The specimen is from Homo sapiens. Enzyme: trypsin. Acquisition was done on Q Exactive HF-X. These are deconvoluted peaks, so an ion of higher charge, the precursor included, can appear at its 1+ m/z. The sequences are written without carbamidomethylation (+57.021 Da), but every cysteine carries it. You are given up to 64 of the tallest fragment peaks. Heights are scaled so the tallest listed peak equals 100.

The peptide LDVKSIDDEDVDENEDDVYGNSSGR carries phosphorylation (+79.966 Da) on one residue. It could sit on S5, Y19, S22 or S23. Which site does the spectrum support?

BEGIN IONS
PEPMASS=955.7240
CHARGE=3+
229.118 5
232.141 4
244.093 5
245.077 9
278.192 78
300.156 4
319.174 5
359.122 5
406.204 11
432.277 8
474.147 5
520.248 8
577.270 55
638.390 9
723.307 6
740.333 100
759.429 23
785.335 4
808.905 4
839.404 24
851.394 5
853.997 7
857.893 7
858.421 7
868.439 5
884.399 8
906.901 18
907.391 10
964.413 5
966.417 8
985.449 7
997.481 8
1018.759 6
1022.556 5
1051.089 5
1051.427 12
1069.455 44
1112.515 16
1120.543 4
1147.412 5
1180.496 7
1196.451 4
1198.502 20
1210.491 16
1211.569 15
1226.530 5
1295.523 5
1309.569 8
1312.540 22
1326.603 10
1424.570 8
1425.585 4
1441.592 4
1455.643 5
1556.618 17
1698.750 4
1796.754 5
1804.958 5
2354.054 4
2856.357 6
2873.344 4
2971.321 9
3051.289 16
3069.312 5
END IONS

y7 at 740.333, y8 at 839.404 and y10 at 1069.455: consistent with S5, not with Y19. The signal assigned to y6 at 577.270, y7 at 740.333 and y10 at 1069.455 is compatible with S5 and not with S22. y6 at 577.270, y7 at 740.333 and y10 at 1069.455 can be matched with the modification on S5, but not with it on S23. Position of the modification: S5. Written out: LDVKS[+79.9663]IDDEDVDENEDDVYGNSSGR.

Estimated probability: 99%
Ion assignments: {"229.12": "b2", "232.14": "y2", "244.09": "internal EN", "245.08": "internal DE", "319.17": "y3", "359.12": "internal DEN", "406.20": "y4", "474.15": "internal NEDD", "520.25": "y5", "577.27": "y6", "638.39": "b6-H3PO4", "723.31": "y7-NH3", "740.33": "y7", "839.40": "y8", "851.39": "b7", "868.44": "b8-H3PO4", "907.39": "b16-H3PO4++", "966.42": "b8", "997.48": "b9-H3PO4", "1069.46": "y10", "1112.52": "b10-H3PO4", "1180.50": "y11-H2O", "1196.45": "y21-H2O++", "1198.50": "y11", "1210.49": "b10", "1211.57": "b11-H3PO4", "1295.52": "y12-NH3", "1309.57": "b11", "1312.54": "y12", "1326.60": "b12-H3PO4", "1424.57": "b12", "1425.59": "b12 13C", "1441.59": "y13", "1455.64": "b13-H3PO4", "1556.62": "y14", "1698.75": "b15-H3PO4"}